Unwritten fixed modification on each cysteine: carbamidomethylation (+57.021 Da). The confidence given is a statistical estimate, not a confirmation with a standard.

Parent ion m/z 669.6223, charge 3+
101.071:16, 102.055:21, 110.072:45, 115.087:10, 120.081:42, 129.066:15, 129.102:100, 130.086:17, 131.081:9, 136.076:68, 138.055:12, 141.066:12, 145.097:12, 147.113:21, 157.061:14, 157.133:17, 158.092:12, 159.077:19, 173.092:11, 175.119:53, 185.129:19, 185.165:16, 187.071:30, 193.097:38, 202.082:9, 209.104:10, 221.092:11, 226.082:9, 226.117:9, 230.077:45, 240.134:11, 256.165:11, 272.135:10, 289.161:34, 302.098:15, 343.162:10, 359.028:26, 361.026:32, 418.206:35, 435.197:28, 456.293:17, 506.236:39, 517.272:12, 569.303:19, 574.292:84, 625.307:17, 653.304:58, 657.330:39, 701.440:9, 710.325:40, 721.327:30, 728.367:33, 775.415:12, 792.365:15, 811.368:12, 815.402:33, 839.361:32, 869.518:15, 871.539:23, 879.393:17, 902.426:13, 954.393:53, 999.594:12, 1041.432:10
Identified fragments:
175.119: y(1)+
289.161: y(2)+
418.206: y(3)+
517.272: y(4)+
574.292: y(5)+
721.327: y(6)+
792.365: y(7)+
879.393: y(8)+
435.197: b(3)+
506.236: b(4)+
653.304: b(5)+
710.325: b(6)+
839.361: b(7)+
954.393: b(8)+
1041.432: b(9)+
158.092: y(1)-NH3+
272.135: y(2)-NH3+
657.330: y(6)-CH4SO+
728.367: y(7)-CH4SO+
815.402: y(8)-CH4SO+
902.426: y(9)-CH4SO+
625.307: a(5)+
811.368: a(7)+
131.081: internal SA-CO
141.066: internal SA-H2O
159.077: internal SA
187.071: internal DA
302.098: internal GED
343.162: internal VEN
102.055: immonium E
120.081: immonium F
136.076: immonium Y
Proposed sequence: RYDAFGEDSSSAM[Oxidation]GVENR, 99%
PTMs: oxidation on M13; Formula: C81H123N25O33S; Mass error: +0.7 ppm; Matched intensity: 59%; From protein: Nucleolar protein 58 (NOP58, Q9Y2X3); Protein's organism: Homo sapiens; Residues the ladder does not order: R1-D3

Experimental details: The sample originates from Homo sapiens. Sample details: material: peripheral blood mononuclear cells; treatment: inflammatory stimulation; extract: nuclear proteins; method: Q Exactive LC-MS/MS. Acquired with HCD fragmentation.